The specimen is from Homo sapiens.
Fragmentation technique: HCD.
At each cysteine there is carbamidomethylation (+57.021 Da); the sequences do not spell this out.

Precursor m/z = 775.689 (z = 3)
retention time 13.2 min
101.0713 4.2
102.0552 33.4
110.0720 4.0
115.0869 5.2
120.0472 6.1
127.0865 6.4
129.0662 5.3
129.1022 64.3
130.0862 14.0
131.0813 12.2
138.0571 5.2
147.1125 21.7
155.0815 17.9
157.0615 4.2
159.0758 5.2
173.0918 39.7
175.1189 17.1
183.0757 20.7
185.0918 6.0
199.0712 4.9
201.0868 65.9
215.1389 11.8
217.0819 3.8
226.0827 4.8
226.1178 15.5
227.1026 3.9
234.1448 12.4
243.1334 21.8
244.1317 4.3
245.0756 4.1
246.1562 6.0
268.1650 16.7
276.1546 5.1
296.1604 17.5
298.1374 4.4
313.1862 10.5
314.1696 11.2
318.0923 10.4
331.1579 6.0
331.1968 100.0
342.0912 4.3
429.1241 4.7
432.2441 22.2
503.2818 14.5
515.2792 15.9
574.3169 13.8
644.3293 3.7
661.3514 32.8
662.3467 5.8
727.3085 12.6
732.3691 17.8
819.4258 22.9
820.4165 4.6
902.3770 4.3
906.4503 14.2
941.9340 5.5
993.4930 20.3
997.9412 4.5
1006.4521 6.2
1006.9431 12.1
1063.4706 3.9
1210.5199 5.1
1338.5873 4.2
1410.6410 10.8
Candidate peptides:
1. EAIEDDSVKETDSSSASAATPSK (firm, 99%)
Modified residues: none | Monoisotopic mass: 2324.0503 Da | Intensity explained: 74% | Bonds covered: 14 of 22 | Protein match: Ubiquitin carboxyl-terminal hydrolase 14 (USP14, P54578) | Residues: 216-238 | Organism: Homo sapiens | Residues whose order the peaks leave open: E1-A2, D5-K9, E10-D12, S15-A16
Peak labels: 147.1125 y1, 234.1448 y2, 331.1968 y3, 432.2441 y4, 503.2818 y5, 574.3169 y6, 661.3514 y7, 819.4258 y9, 906.4503 y10, 993.4930 y11, 1338.5873 y14, 941.9340 y19(2+), 1006.4521 y20(2+), 201.0868 b2, 314.1696 b3, 997.9412 b20(2+), 129.1022 y1-H2O, 130.0862 y1-NH3, 313.1862 y3-H2O, 644.3293 y7-NH3, 183.0757 b2-H2O, 296.1604 b3-H2O, 102.0552 a1, 173.0918 a2, 131.0813 internal SA-CO, 159.0758 internal SA, 185.0918 internal PS, 199.0712 internal TD-H2O, 215.1389 internal IE-CO, 217.0819 internal TD, 243.1334 internal IE, 245.0756 internal ED, 318.0923 internal DDS, 331.1579 internal SAAT